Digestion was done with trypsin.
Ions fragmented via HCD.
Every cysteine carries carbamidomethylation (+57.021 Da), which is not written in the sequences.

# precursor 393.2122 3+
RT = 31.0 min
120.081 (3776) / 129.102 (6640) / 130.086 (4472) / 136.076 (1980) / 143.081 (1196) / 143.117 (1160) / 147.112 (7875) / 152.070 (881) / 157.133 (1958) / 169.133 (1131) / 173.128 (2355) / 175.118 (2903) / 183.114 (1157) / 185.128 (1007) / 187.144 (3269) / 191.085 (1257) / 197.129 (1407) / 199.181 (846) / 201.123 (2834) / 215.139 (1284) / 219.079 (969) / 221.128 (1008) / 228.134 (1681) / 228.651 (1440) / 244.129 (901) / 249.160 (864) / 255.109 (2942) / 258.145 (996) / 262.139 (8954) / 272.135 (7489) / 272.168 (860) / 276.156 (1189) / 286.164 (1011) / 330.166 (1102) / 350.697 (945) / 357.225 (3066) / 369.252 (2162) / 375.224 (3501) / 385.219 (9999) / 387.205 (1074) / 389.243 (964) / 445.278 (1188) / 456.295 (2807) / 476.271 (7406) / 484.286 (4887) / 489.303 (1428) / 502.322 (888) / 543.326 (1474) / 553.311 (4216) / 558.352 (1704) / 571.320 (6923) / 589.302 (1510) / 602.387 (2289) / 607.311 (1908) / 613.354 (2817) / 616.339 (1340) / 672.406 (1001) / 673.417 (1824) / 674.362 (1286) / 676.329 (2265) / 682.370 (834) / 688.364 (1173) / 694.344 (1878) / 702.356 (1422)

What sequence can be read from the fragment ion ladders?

Precursor (3+) at m/z 393.2122: neutral mass 1176.615 Da.

y ladder, read from the C-terminal end, beginning with water plus a proton (19.018):
y1 147.112: +128.094 = K
y2 262.139: +115.027 = D
y3 375.224: +113.085 = L/I
y4 476.271: +101.047 = T
y5 607.311: +131.040 = M
y6 694.344: +87.033 = S
Interval from the last y ion to the full peptide (MH+): 483.28 = an unresolved gap

From a start of one proton (1.007), the b ions read from the N-terminal end:
b2 272.135: +271.128 = tentatively D + R, order unknown
b3 385.219: +113.084 = L/I
b4 484.286: +99.067 = V
b5 571.320: +87.034 = S
b6 702.356: +131.036 = M

The steps fix [gap 271.128]LVSMTLDK, where a mass stands for residues that they leave open. Leu and Ile weigh the same, so both are written L.

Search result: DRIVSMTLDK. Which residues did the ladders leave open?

DR weighs 271.128, for the gap of 271.128.
The peptide's calculated mass is 1176.617 Da.

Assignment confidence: 99%
Fragment ions: y1 at 147.112, y2 at 262.139, y3 at 375.224, y4 at 476.271, y5 at 607.311, y6 at 694.344, b2 at 272.135, b3 at 385.219, b4 at 484.286, b5 at 571.320, b5++ at 286.164, b6 at 702.356, y1-H2O at 129.102, y1-NH3 at 130.086, y2-H2O at 244.129, y5-H2O at 589.302, y6-H2O at 676.329, b2-NH3 at 255.109, b5-H2O at 553.311, a3 at 357.225, a4 at 456.295, a5 at 543.326, a6 at 674.362, parent-H2O+++ at 387.205, internal TL-CO at 187.144, internal SM-CO at 191.085, internal TL-H2O at 197.129, internal TL at 215.139, internal SM at 219.079, internal TLD at 330.166